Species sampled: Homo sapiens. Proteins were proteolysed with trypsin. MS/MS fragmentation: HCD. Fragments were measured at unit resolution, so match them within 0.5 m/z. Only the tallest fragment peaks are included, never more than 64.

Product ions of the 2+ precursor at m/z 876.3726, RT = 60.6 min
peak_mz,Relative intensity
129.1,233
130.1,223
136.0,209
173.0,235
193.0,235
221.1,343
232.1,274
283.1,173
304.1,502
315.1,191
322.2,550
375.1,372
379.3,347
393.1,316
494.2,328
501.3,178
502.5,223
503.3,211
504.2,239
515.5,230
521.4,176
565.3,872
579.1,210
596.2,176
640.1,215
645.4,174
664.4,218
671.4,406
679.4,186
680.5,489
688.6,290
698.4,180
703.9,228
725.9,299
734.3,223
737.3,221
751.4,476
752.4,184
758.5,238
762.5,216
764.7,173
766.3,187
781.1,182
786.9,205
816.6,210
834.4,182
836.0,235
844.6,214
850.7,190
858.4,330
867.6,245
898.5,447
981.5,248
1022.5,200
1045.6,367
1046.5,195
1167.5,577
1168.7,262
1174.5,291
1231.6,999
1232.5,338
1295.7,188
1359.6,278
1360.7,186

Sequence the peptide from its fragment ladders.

Precursor: m/z 876.3726; charge: 2+; neutral mass: 1750.731 Da.

Take water plus a proton (19.018) as the start and read the y series from the C-terminus:
y2 232.1: +213.1 = maybe G + R, or N + V; order not shown
y3 379.3: +147.2 = perhaps F, or M(+15.99)
y4 494.2: +114.9 = D
y5 565.3: +71.1 = A
y6 664.4: +99.1 = V
y7 751.4: +87.0 = S
y8 898.5: +147.1 = F
y9 1045.6: +147.1 = perhaps F, or M(+15.99)
y10 1174.5: +128.9 = E
y11 1231.6: +57.1 = G
y12 1359.6: +128.0 = K/Q
Last y ion to whole peptide (MH+): 392.1 = a gap, left open

b series, read from the N-terminus, beginning at a proton (1.007):
b2 221.1: +220.1 = maybe G + Y; order not shown
b3 322.2: +101.1 = T
b4 393.1: +70.9 = A
b5 521.4: +128.3 = K/Q

Together the steps give [220.1]TA(K/Q)GE[147.1]FSVAD[147.2][213.1], with each open stretch written as its mass.

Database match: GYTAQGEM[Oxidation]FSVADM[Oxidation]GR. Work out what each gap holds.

220.1 = GY (calculated 220.085)
147.1 = M[Oxidation] (calculated 147.035)
147.2 = M[Oxidation] (calculated 147.035)
213.1 = GR (calculated 213.123)
Its calculated mass is 1750.729 Da, and the precursor gives 1750.731.

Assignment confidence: firm
Peak identities:
- immonium Y, 136.0
- a2, 193.0
- b2, 221.1
- y2, 232.1
- b3-H2O, 304.1
- b3, 322.2
- b4-H2O, 375.1
- y3, 379.3
- b4, 393.1
- y4, 494.2
- b5-NH3, 504.2
- b5, 521.4
- y5, 565.3
- y6, 664.4
- a7, 679.4
- y12^2, 680.5
- y7, 751.4
- y7 M+1, 752.4
- y14^2, 766.3
- p-H2O^2, 867.6
- y8, 898.5
- y9, 1045.6
- y9 M+1, 1046.5
- y10, 1174.5
- y11, 1231.6
- y11 M+1, 1232.5
- y12, 1359.6
- y12 M+1, 1360.7